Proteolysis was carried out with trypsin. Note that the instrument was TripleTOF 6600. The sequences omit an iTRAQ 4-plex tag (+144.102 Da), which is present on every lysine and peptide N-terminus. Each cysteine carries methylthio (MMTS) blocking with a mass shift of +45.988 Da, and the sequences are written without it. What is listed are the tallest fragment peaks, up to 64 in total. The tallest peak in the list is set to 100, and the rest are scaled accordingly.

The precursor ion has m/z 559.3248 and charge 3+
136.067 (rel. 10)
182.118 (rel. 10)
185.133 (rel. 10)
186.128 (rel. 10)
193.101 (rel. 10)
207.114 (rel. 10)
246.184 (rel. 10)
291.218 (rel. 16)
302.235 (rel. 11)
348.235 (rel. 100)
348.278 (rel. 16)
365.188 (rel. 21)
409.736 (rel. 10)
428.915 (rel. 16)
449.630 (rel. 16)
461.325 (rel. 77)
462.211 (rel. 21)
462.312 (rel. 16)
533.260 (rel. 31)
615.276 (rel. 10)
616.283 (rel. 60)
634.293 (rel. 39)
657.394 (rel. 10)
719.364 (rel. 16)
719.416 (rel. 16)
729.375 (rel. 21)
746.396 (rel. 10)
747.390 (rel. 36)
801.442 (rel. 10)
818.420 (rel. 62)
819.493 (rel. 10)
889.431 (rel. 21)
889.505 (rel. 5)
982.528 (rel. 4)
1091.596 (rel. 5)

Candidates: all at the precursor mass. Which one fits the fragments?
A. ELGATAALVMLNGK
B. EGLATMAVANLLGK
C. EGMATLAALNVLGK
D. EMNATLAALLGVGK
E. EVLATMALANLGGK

Candidate C. The matched b and y ions number 2 for A, 5 for B, 8 for C, 2 for D and 2 for E.

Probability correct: 99%
Peak identities: 291.22: y1 | 348.24: y2 | 461.33: y3 | 462.21: b3 | 533.26: b4 | 616.28: b5-H2O | 634.29: b5 | 657.39: y5-NH3 | 729.38: b6-H2O | 747.39: b6 | 818.42: b7